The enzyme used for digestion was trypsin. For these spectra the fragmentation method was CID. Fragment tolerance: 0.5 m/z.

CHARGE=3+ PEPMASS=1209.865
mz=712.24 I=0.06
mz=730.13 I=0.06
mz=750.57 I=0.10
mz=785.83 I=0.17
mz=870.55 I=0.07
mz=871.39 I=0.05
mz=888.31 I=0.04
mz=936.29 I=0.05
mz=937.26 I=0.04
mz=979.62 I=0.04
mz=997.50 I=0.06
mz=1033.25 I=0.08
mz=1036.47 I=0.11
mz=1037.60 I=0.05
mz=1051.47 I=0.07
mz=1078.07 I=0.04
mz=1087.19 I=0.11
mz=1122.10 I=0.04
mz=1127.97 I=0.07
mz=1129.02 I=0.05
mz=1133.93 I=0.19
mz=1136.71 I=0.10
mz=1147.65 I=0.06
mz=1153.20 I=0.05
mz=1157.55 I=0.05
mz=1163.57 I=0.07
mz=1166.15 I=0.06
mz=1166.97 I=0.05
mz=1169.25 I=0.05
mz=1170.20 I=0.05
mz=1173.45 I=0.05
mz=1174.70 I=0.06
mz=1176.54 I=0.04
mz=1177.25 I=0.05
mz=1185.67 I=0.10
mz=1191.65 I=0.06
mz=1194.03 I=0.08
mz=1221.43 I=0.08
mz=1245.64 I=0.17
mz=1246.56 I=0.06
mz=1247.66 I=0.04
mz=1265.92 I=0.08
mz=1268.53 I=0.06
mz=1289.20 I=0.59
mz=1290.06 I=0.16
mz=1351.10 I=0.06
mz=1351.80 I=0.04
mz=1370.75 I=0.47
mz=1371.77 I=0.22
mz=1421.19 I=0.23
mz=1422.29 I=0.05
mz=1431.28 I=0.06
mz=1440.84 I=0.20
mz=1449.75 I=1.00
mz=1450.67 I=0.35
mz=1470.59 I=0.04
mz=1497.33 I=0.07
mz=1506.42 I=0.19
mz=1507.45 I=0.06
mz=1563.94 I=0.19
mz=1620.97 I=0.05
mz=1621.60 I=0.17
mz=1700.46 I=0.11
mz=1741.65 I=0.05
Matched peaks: y7 936.29; y12++ 750.57; y13++ +A 785.83; y18++ 1036.47; y19++ +T 1087.19; y20++ +V 1136.71; y21++ +D 1194.03; y22++ +C 1245.64; y23++ +S 1289.20; y24++ +Y 1370.75; y25++ +T 1421.19; y26++ +G 1449.75; y27++ +L 1506.42; y28++ +D 1563.94; y29++ +D 1621.60; y31++ +GT 1700.46; y31+++ 1133.93; b9 888.31; b10 +Y 1051.47; y26-H2O++ 1440.84; b7-H2O 712.24
Candidate: DLGTDDLGTYSCDVTDTDGIASSYLIDEEEMKR - firm, 99%
PTMs: none
Chemical formula: C150H235N37O63S2
Monoisotopic mass: 3626.5764 Da
Bond coverage: 16 of 32
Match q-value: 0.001
Order not shown by the fragments: D1-L2, G3-T4, D16-I20, S22-I26, D27-R33